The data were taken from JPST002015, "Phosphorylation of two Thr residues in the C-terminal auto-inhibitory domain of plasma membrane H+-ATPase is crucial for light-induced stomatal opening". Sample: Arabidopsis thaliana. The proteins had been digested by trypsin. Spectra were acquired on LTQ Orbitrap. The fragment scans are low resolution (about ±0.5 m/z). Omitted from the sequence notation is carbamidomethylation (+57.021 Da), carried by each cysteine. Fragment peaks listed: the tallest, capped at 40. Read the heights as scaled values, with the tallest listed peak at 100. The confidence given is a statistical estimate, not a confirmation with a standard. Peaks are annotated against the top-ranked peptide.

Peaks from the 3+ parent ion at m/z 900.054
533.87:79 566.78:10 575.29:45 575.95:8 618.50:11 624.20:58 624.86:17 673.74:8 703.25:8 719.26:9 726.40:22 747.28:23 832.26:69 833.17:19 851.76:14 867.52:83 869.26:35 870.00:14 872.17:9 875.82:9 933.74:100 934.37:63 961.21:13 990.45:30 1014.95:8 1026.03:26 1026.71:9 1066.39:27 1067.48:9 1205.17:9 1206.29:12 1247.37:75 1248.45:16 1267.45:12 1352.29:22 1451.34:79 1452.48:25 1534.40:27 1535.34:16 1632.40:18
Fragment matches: 533.87 is y10++ | 575.29 is y11-H3PO4++ | 624.20 is y11++ | 673.74 is y12++ | 719.26 is b6 | 726.40 is b12++ | 747.28 is y13++ | 832.26 is b7 | 833.17 is b7 iso1 | 867.52 is parent-H3PO4+++ | 869.26 is y15++ | 872.17 is y8 | 933.74 is y16++ | 961.21 is b8 | 990.45 is y17++ | 1026.03 is y18++ | 1066.39 is y10 | 1067.48 is y10 iso1 | 1205.17 is b10 | 1247.37 is y11 | 1248.45 is y11 iso1 | 1352.29 is b11 | 1451.34 is b12 | 1452.48 is b12 iso1 | 1534.40 is b13-H3PO4 | 1535.34 is b13-H3PO4 iso1 | 1632.40 is b13
Ranked matches:
  FEELEAIEDEFVT[Phospho]PPSS[Phospho]PTSSVK: tentative
  FEELEAIEDEFVT[Phospho]PPS[Phospho]SPTSSVK: doubtful
  FEELEAIEDEFVT[Phospho]PPSSPTSS[Phospho]VK: doubtful
  FEELEAIEDEFVT[Phospho]PPSSPTS[Phospho]SVK: doubtful
Same sequence; the site is what is uncertain.
Measured neutral mass: 2697.140 Da